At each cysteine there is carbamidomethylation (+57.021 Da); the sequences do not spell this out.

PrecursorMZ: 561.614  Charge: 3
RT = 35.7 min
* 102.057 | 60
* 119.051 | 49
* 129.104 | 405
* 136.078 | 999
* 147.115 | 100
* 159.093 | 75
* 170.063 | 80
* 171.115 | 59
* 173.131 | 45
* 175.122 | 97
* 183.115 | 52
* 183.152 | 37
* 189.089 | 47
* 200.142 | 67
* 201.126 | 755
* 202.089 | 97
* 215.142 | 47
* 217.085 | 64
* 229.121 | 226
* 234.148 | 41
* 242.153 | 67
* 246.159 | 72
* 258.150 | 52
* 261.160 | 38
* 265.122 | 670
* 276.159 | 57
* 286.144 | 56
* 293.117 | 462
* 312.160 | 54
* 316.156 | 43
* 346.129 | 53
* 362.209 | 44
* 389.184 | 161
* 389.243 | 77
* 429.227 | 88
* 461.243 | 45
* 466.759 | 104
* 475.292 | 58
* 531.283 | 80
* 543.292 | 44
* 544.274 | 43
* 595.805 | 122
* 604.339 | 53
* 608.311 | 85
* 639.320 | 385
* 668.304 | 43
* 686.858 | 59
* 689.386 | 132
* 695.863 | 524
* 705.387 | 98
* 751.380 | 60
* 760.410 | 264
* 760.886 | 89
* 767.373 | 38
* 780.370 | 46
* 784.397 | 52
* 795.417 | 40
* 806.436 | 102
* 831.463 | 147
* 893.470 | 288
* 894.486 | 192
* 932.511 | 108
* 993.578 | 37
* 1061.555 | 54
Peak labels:
  102.06 Imm-E
  136.08 Imm-Y
  173.13 LS-CO internal
  175.12 y1
  183.12 LS-H2O internal
  189.09 SE-CO internal
  200.14 AK internal
  201.13 LS internal
  217.09 SE internal
  265.12 a2
  293.12 b2
  346.13 SEE internal
  466.76 y9^2
  531.28 y10^2
  595.81 y11^2
  639.32 y12^2
  686.86 y13-H2O^2
  689.39 y6
  695.86 y13^2
  751.38 y14-H2O^2
  831.46 y8
  932.51 y9
  1061.56 y10
Suggested sequence: YELSEETAAKPASMR, probability 99%
Modifications: none
Formula: C71H115N19O26S
Calculated monoisotopic mass: 1681.7981 Da
Intensity explained: 59%
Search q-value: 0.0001
Precursor neutral mass: 1681.820 Da
Order taken from the database: Y1-E2, K10-M14
Probably mixed in: DLSTTEIQSK (2+, m/z 561.30): y1 147.12, b2 229.12, y2 234.15, b3 316.16, y3 362.21, y4 475.29, y5 604.34, y6 705.39, y7 806.44, y8 893.47

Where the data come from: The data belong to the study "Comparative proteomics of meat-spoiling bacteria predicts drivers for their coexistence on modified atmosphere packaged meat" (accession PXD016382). Sample details: material: bacterial cells; medium: meat simulation medium; time: exponential growth phase. Protease for the digest: trypsin. Spectra were acquired by HCD fragmentation; the instrument was Q Exactive HF-X.